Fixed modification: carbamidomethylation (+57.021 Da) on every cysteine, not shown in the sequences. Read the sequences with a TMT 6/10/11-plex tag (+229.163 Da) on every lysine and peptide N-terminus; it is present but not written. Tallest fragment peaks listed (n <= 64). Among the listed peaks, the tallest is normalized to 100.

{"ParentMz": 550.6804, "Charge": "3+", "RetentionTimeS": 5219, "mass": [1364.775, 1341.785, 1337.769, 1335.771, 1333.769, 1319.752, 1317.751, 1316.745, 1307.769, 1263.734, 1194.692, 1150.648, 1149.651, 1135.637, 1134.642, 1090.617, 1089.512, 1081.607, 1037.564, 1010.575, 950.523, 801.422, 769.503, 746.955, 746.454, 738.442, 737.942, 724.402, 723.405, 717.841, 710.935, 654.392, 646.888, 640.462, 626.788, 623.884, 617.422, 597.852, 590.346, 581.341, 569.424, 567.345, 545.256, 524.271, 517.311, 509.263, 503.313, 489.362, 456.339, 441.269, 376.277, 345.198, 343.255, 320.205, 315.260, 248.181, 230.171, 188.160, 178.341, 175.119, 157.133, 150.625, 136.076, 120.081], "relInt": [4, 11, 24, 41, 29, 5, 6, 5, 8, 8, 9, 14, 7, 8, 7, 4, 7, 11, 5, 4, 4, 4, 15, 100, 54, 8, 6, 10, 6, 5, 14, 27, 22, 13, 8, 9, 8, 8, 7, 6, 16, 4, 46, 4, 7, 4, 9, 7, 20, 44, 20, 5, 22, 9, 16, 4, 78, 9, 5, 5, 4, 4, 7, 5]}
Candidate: ILLAELEQLK + a sodium ion in place of a proton (+21.982 Da) (site open), 90%
Source protein: Vimentin (VIM, P08670); Residues: 130-139; Neutral mass: 1649.019 Da
Fragment assignments: 230.171 = tag ion, 315.260 = a1, 343.255 = b1, 376.277 = y1, 441.269 = y5^2, 456.339 = b2, 489.362 = y2, 569.424 = b3, 597.852 = y8^2, 617.422 = y3, 640.462 = b4, 654.392 = y9^2, 769.503 = b5, 1010.575 = y6, 1081.607 = y7, 1194.692 = y8, 1307.769 = y9

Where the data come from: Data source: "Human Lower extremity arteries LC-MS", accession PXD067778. Sample origin: Homo sapiens. The study screens proteins in lower extremity arteries from patients with type 2 diabetes and from non-diabetic controls to find therapeutic targets for diabetic vascular complications. Three diabetic and three control artery samples, obtained at amputation, were labelled with a 6-plex TMT and measured together in repeated injections. Recorded for this sample: material: lower extremity artery. Digestion of the proteins employed trypsin. The mass spectrometer used was TripleTOF 5600, with HCD as the fragmentation method.